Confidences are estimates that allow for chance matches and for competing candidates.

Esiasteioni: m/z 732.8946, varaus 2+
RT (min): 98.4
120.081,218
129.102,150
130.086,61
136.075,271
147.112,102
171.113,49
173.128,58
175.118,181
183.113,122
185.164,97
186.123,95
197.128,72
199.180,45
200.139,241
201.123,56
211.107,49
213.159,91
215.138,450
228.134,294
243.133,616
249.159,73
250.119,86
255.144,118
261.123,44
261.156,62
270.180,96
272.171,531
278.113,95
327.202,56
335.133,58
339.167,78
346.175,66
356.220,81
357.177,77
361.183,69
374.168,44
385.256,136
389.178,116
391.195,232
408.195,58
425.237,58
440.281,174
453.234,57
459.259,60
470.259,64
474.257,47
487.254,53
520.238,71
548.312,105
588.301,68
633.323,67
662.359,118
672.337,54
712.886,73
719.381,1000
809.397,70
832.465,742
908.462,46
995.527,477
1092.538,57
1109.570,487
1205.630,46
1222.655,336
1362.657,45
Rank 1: LQ[+0.9840]LNYLGNYIPR (0.99)
Formula: C68H105N17O19
Error: -1.8 ppm
Observed mass: 1463.775 Da
Order taken from the database: L1-Q2
Matched peaks:
mz,ion
136.075,immonium Y
171.113,internal LG
175.118,y1
200.139,internal LN-28
215.138,a2
228.134,internal LN
243.133,b2
250.119,internal NY-28
255.144,y2-17
272.171,y2
278.113,internal NY
335.133,internal GNY
356.220,b3
357.177,internal Q[+0.9840]LN
385.256,y3
391.195,internal LNY
453.234,b4-17
470.259,b4
520.238,internal Q[+0.9840]LNY
548.312,y4
633.323,b5
662.359,y5
719.381,y6
832.465,y7
995.527,y8
1092.538,y9-17
1109.570,y9
1205.630,y10-17
1222.655,y10

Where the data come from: Species: Homo sapiens. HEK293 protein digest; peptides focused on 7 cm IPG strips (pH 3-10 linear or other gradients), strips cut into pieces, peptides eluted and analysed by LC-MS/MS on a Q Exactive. Conditions of this sample: run type: fraction series; strain: HEK293; material: cells; dose: 1 mg peptide; fraction: 06. The digest was prepared with trypsin. Precursors were fragmented using HCD.